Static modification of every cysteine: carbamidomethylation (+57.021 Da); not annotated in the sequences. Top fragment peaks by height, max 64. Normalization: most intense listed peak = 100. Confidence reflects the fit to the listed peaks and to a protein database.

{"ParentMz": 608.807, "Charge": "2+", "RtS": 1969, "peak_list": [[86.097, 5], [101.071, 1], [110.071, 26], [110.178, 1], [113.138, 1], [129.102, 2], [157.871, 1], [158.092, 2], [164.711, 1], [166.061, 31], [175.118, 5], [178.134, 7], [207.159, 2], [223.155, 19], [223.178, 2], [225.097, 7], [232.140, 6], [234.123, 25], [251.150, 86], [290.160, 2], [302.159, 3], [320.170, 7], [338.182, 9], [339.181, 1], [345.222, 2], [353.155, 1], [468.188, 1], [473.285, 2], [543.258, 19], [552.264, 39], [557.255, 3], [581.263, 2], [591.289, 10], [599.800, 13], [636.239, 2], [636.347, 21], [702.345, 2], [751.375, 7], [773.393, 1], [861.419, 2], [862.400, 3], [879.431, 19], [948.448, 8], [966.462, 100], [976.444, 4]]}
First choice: LHSQDYQIGR
Reliability: almost certain
Other contenders: nothing close
Intensity explained: 80%; Bonds covered: 9 of 9; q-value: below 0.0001; From protein: Oligopeptide ABC transporter (Binding lipoprotein) (BATR1942_03350, A0ABM5LUU7); Position in protein: 434-443; Taxon: Bacillus atrophaeus; Precursor neutral mass: 1215.599 Da; Residues whose order the peaks leave open: none
Peak identities: y1 +R at 175.118 | y2 +G at 232.140 | y3 +I at 345.222 | y4 +Q at 473.285 | y5 +Y at 636.347 | y6 +D at 751.375 | y7 +Q at 879.431 | y8 +S at 966.462 | y9++ +H at 552.264 | b2 +LH at 251.150 | b3 +S at 338.182 | b5 +QD at 581.263 | y1-NH3 at 158.092 | y7-H2O at 861.419 | y7-NH3 at 862.400 | y8-H2O at 948.448 | y9-H2O++ at 543.258 | b3-H2O at 320.170 | a2 at 223.155 | precursor-H2O++ at 599.800 | internal HS at 225.097 | internal HSQ at 353.155 | imm L/I at 86.097 | imm Q at 101.071 | imm H at 110.071

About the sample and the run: The sample was prepared from Bacillus atrophaeus ATCC 9372. Experimental condition: strain: ATCC 9372; material: spores; extract: SDS-PAGE single band, trypsin digest. The proteins were cleaved with trypsin. Tandem mass spectra were obtained on Q Exactive HF.